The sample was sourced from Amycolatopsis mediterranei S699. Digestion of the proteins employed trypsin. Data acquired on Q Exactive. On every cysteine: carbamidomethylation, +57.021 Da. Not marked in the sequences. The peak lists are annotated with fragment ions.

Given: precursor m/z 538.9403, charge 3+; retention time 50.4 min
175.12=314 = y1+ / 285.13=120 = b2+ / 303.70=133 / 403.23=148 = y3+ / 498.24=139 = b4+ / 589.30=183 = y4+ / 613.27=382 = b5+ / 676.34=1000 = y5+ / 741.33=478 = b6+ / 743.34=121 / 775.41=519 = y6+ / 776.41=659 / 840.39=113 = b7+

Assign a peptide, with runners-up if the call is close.
HFNVDQVVSWVER
ID confidence: almost certain, 99%

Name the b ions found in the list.
b2, b4, b5, b6 and b7.

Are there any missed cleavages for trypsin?
Missed sites: 0.

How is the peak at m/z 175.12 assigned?
m/z 175.12 = y1+; the last residue (R), charge 1+.